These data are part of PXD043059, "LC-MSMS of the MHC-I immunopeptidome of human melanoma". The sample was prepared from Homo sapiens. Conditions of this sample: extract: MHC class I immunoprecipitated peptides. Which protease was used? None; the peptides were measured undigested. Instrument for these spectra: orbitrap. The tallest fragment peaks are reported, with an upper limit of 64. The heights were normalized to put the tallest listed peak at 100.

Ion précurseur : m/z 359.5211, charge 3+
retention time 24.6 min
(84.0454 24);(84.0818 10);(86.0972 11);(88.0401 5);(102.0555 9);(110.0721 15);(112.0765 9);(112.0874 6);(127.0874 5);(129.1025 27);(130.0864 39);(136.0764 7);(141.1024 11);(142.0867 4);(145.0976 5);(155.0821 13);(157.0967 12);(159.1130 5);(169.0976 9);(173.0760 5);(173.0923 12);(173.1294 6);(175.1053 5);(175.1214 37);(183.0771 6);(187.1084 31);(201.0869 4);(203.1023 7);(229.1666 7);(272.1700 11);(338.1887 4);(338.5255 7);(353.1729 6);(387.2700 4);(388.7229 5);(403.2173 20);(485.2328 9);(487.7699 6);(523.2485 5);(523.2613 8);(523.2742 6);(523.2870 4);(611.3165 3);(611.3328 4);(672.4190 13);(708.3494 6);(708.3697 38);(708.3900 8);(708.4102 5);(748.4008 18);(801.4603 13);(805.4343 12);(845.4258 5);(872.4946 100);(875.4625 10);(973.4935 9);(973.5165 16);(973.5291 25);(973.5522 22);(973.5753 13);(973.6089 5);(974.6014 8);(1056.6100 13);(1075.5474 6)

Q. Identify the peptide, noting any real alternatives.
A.
1. EAAPPAEVHR (95%)

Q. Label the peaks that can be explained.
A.
- 84.0454: immonium E-H2O
- 102.0555: a1
- 110.0721: immonium H
- 112.0874: immonium R-NH3
- 173.0923: a2
- 175.1214: y1
- 183.0771: b2-H2O
- 201.0869: b2
- 403.2173: y7^2
- 523.2613: y4-NH3
- 611.3328: y5
- 708.3697: y6
- 805.4343: y7

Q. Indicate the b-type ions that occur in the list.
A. b2.

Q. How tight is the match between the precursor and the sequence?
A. m/z (calc) = 359.5210; error = +0.4 ppm.